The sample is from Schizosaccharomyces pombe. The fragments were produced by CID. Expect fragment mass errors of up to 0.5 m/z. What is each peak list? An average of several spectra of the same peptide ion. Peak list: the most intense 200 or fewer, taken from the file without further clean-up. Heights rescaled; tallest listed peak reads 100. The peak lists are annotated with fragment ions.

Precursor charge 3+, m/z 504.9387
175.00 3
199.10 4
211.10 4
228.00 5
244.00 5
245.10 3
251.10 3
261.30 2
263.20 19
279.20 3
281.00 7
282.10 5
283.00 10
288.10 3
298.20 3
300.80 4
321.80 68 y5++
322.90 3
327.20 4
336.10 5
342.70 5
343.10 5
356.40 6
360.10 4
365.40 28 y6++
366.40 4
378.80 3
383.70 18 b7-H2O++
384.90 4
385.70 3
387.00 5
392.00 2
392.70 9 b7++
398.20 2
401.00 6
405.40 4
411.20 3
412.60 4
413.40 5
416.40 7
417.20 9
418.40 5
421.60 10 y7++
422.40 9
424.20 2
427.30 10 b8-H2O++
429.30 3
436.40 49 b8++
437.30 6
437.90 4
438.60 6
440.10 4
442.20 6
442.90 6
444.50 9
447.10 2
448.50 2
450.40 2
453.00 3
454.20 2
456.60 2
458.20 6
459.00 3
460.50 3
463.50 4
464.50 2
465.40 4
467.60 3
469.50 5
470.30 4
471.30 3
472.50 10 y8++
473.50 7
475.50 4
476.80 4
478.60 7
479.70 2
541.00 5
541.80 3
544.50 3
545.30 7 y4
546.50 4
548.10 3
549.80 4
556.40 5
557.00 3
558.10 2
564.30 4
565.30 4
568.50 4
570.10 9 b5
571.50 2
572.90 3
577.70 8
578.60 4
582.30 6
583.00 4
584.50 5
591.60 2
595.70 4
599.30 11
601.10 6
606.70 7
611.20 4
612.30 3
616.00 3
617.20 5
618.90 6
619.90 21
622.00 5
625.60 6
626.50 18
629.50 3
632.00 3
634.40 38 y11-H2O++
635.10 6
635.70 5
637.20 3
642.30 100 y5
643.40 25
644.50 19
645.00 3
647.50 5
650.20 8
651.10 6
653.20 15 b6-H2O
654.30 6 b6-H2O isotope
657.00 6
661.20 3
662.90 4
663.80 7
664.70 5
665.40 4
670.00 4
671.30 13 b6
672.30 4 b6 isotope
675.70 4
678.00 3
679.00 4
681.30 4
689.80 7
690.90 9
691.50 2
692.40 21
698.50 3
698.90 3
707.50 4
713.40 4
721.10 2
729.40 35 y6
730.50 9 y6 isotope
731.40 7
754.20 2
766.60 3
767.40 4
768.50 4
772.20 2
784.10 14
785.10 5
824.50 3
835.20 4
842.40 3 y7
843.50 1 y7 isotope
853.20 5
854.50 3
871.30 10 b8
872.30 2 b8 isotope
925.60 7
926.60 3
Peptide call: VQNEVTLSPEQLR
Match confidence: 99%
Modifications: none | Calculated monoisotopic mass: 1511.7944 Da | Matched intensity: 38% | Bonds covered: 5 of 12 | Source protein: 26S proteasome regulatory subunit rpn11 (rpn11, P41878) | Residues: 258-270 | Stretches of unproven order: V1-V5, E10-R13